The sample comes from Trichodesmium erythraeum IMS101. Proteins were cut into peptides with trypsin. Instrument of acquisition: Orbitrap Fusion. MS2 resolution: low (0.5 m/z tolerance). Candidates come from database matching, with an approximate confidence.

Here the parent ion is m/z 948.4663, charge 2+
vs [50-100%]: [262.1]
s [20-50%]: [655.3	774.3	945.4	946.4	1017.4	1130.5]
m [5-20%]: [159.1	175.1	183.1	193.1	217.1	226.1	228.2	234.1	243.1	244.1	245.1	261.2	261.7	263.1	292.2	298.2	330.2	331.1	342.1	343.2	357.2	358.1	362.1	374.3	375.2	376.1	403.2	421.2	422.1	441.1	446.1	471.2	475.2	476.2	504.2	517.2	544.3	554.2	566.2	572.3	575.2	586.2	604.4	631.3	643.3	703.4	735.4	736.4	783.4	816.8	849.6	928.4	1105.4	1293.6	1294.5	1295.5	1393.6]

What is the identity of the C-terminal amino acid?
K = lysine.

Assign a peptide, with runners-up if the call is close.
FNIEVSTC[+57.0215]PIMETLNK (almost certain, 99%)

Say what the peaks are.
261.2: y(2)+ | 374.3: y(3)+ | 475.2: y(4)+ | 604.4: y(5)+ | 735.4: y(6)+ | 945.4: y(8)+ | 1105.4: y(9)+ | 1293.6: y(11)+ | 262.1: b(2)+ | 375.2: b(3)+ | 504.2: b(4)+ | 243.1: y(2)-H2O+ | 245.1: b(2)-NH3+ | 586.2: b(5)-NH3+ | 774.3: b(7)-NH3+ | 234.1: a(2)+ | 1393.6: a(12)+ | 357.2: b(3)-H2O+ or y(3)-NH3+